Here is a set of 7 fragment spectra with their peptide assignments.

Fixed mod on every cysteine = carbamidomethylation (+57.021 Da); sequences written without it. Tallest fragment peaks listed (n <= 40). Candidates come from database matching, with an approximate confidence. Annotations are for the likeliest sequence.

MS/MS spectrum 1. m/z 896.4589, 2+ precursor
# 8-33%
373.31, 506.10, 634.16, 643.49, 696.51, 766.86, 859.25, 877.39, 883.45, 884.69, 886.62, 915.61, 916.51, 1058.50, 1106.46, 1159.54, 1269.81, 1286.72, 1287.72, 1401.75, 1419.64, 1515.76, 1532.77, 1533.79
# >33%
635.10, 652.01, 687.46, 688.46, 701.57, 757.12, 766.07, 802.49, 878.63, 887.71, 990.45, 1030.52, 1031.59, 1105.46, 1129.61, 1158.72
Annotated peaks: y3 +ILK 373.31, y6 +NTV 687.46, y7 +D 802.49, y8 +I 915.61, y9 +D 1030.52, y10 +K 1158.72, y11 +Q 1286.72, y12 +D 1401.75, y12++ 701.57, y13++ +E 766.07, b4 506.10, b5 +Q 634.16, b7 +KD 877.39, b8 +I 990.45, b9 +D 1105.46, b12 +NTV 1419.64, b13 +I 1532.77, y11-NH3 1269.81, b13-NH3 1515.76, parent-H2O++ 887.71, y6 M+1 688.46, y8 M+1 916.51, y9 M+1 1031.59, b9 M+1 1106.46, y10 M+1 1159.54, y11 M+1 1287.72, b13 M+1 1533.79
Leading candidate: FNEDQKDIDNTVILK
Posterior probability: 0.99
Chemical formula: C78H126N20O28 | Share of listed intensity explained: 74% | Backbone bonds with an ion: 10 of 14 | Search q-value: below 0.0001 | Observed mass: 1790.903 Da

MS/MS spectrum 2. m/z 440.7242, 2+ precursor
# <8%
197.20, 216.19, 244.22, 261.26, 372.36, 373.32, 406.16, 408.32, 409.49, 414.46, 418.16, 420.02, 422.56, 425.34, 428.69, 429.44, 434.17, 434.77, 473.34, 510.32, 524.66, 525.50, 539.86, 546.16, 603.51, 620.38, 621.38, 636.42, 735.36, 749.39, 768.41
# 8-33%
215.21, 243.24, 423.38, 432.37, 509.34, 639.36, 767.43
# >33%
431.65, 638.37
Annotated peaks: y2 +NK 261.26, y3 +F 408.32, y4 +T 509.34, y5 +E 638.37, y6 +E 767.43, b2 +LE 243.24, b3 +E 372.36, b4 +T 473.34, a2 215.21, parent-H2O++ 431.65, y3 M+1 409.49, y4 M+1 510.32, y5 M+1 639.36, y6 M+1 768.41
Leading candidate: LEETFNK
Posterior probability: 0.99
Chemical formula: C39H61N9O14 | Share of listed intensity explained: 73% | Backbone bonds with an ion: 5 of 6 | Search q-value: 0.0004 | Observed mass: 879.434 Da

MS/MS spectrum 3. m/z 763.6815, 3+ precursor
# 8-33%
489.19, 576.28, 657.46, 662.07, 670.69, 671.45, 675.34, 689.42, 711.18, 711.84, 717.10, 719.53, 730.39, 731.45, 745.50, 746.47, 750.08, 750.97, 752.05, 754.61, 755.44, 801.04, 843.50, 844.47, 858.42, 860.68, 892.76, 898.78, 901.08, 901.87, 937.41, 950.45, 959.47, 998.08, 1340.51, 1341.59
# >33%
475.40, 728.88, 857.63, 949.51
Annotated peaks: y4 489.19, y5 +S 576.28, y6 +L 689.42, b12++ 719.53, b13++ +Y 801.04, b14++ +L 857.63, b15++ +S 901.08, b8++ or y8++ 475.40, y11++ or b11++ 670.69, y8 or b8 949.51, b11 or y11 1340.51
Leading candidate: LNESDRYADEFPYLSPCGR
Posterior probability: 0.90
Chemical formula: C99H145N27O34S | Share of listed intensity explained: 37% | Backbone bonds with an ion: 4 of 18 | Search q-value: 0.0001 | Observed mass: 2288.023 Da

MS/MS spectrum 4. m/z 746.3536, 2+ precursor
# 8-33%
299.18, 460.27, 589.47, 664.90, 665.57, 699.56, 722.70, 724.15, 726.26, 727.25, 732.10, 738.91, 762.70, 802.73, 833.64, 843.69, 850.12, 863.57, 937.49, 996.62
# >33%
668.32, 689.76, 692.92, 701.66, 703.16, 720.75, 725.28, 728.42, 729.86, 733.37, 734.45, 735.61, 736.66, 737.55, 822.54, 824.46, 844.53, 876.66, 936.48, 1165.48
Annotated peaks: y6 724.15, y8 +PD 936.48, y10 +DN 1165.48, y11++ +Y 664.90, a2 299.18, parent-H2O++ 737.55, y8 M+1 937.49
Leading candidate: YYDNPDYSLTLK
Posterior probability: 0.90
Chemical formula: C69H98N14O23 | Share of listed intensity explained: 19% | Backbone bonds with an ion: 4 of 11 | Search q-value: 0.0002 | Observed mass: 1490.693 Da

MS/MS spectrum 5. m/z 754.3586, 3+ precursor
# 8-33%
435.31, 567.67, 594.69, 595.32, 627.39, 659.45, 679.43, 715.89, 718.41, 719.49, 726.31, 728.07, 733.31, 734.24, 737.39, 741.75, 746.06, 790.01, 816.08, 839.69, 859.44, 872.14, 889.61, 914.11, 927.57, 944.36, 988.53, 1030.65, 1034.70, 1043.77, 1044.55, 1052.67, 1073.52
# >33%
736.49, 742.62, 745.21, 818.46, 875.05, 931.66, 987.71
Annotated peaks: y3 +FIR 435.31, y5 +PF 679.43, y9++ 594.69, y10++ +E 659.45, y11++ +L 715.89, y13++ +SL 816.08, y14++ +F 889.61, b9 944.36, b10 +E 1073.52, b16++ 914.11, b17++ +F 987.71, b7 or b13++ 718.41
Leading candidate: ELGPSFSLLESCDM[+15.9949]PFFIR
Posterior probability: 0.90
Chemical formula: C102H153N23O31S2 | Share of listed intensity explained: 26% | Backbone bonds with an ion: 8 of 18 | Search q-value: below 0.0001 | Observed mass: 2260.054 Da

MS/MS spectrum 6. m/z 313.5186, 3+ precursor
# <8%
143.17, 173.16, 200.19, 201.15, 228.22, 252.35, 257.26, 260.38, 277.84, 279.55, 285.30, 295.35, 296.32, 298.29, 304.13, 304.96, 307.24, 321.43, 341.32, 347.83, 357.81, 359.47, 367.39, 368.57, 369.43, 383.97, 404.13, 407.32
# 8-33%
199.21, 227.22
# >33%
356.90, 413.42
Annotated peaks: y5++ 321.43, y6++ +A 356.90, y7++ +L 413.42, b2 +IL 227.22, y6-H2O++ 347.83, a2 199.21
Leading candidate: ILASLEHR
Posterior probability: 0.99
Chemical formula: C41H71N13O12 | Share of listed intensity explained: 78% | Backbone bonds with an ion: 3 of 7 | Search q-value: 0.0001 | Observed mass: 937.534 Da

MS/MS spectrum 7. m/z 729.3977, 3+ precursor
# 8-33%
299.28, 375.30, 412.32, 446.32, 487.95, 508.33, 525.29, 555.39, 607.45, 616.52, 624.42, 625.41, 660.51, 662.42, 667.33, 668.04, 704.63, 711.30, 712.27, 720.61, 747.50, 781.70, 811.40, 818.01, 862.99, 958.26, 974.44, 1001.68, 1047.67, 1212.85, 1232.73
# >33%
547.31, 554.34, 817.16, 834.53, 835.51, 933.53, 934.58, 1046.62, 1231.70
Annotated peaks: y5 554.34, y6 +A 625.41, y7 +W 811.40, y8 +Y 974.44, y8++ 487.95, y18++ 1001.68, b12 1212.85, b14++ +YW 781.70, b15++ +A 817.16, b18++ +PNA 958.26, y5 M+1 555.39
Leading candidate: IAPYASVIINGIYWAPNAPR
Posterior probability: 0.90
Chemical formula: C104H156N26O26 | Share of listed intensity explained: 31% | Backbone bonds with an ion: 6 of 19 | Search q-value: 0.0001 | Observed mass: 2185.171 Da

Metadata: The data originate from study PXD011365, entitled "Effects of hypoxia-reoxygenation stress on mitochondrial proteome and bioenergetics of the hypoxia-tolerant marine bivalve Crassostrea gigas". Source species: Magallana gigas. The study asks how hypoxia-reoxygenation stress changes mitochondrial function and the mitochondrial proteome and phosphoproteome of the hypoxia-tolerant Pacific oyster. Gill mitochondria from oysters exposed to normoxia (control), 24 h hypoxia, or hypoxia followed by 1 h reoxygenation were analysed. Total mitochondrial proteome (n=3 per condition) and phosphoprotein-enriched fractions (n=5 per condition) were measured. Protein digestion was performed with trypsin. Fragment tolerance: 0.5 m/z.